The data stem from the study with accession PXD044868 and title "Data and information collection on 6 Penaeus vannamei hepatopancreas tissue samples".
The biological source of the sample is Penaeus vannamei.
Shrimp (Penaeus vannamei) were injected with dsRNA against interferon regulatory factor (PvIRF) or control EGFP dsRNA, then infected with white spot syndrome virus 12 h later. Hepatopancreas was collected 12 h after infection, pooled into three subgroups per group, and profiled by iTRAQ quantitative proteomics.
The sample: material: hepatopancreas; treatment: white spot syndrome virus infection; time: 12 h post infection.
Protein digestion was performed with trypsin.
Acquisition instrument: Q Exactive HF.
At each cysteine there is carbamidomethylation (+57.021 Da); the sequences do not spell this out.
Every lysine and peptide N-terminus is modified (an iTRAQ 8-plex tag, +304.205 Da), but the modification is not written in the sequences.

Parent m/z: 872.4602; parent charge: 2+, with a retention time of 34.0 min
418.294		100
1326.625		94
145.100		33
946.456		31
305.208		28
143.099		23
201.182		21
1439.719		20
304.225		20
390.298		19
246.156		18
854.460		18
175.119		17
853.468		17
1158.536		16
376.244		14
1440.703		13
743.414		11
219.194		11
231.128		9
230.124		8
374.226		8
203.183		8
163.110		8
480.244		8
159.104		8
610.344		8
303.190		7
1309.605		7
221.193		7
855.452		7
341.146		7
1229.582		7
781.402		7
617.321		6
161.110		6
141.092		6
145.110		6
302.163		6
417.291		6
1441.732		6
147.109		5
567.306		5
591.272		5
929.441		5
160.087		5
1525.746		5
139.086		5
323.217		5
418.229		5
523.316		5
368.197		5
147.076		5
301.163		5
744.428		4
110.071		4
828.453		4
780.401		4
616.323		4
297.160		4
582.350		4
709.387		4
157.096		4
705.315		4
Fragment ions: 175.119 y1 +R, 246.156 y2 +A, 591.272 y5 +SEE, 705.315 y6 +N, 946.456 y8 +QL, 1158.536 y10 +PD, 1229.582 y11 +A, 1326.625 y12 +P, 418.294 b1 +L, 1309.605 y12-NH3, 390.298 a1, 341.146 internal PDQ
Call: LPAPDQLNSEEAR - firm, 99%
Molecular formula: C67[13C]7H122N21[15N]O26; Monoisotopic mass: 1742.9106 Da; Bonds covered: 8 of 12; Order taken from the database: P4-D5, Q6-L7, S9-E11